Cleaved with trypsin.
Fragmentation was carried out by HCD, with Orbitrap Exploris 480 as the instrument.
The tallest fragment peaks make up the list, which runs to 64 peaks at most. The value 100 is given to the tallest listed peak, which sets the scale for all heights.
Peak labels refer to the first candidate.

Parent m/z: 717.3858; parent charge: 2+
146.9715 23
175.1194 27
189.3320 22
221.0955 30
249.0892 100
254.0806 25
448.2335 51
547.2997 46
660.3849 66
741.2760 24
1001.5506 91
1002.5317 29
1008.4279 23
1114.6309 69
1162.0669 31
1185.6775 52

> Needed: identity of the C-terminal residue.
Arginine, i.e. R.

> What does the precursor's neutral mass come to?
1432.757 Da, obtained as 2 × (m/z − 1.00728).

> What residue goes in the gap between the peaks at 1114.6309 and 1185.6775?
The residue matching the gap of 71.0466 is alanine (A), residue mass 71.0371.

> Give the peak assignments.
y1 175.1194, a2 221.0955, b2 249.0892, y3 448.2335, y4 547.2997, y5 660.3849, y8 1001.5506, y9 1114.6309, y10 1185.6775

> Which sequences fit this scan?
M[+15.9949]TALNNLLVLC[+57.0215]R (confident, 99%)

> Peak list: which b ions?
b2.

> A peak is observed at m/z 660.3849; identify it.
What appears at m/z 660.3849 is y5, namely the last 5 residues (LVLCR), charge 1+.